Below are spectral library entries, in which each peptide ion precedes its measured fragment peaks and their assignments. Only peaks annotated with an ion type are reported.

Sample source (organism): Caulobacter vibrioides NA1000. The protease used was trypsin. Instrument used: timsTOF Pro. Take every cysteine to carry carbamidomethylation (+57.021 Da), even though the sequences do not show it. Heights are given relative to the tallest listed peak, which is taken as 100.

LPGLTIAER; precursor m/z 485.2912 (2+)
240.166	9	a3
268.164	13	b3
369.215	37	int(PGLT)
375.199	19	y3
428.748	48	y8(2+)
471.257	6	y4-17
488.281	22	y4
571.312	7	y5-18
589.329	68	y5
702.410	23	y6
759.433	97	y7
856.489	100	y8
Estimated confidence: firm

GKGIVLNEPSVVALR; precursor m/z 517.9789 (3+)
270.181	23	int(GIV)
271.178	11	y2-17
299.208	24	int(KGI)
359.240	88	y3
371.237	12	y7(2+)
455.295	69	b5
458.307	61	y4
557.376	29	y5
568.386	9	b6
644.400	35	y6
665.406	9	b7-17
723.460	32	y7-18
741.467	100	y7
793.463	10	b8-18
852.493	15	y8-18
870.501	14	y8
966.538	14	y9-18
978.528	16	b10-17
Estimated confidence: firm

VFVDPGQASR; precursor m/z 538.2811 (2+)
219.148	8	a2
247.143	9	b2
316.160	1	y3-17
333.189	1	y3
354.178	3	int(PGQA)
362.170	4	int(FVD)
461.250	4	y4
518.268	7	y5
597.310	2	b6-18
598.294	3	y6-17
615.321	100	b6
712.328	2	y7-18
730.348	25	y7
829.417	28	y8
976.483	5	y9
Estimated confidence: firm

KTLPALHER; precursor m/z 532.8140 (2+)
325.221	5	b3-18
343.235	13	b3
383.226	4	int(TLPA)
441.224	4	y3
451.230	4	int(ALHE)
523.809	7	p-18(2+)
524.313	8	p-18(2+) M+1
548.281	4	int(PALHE)
554.297	7	y4
625.337	11	y5
705.368	3	y6-17
722.394	100	y6
835.474	19	y7
936.529	11	y8
Estimated confidence: firm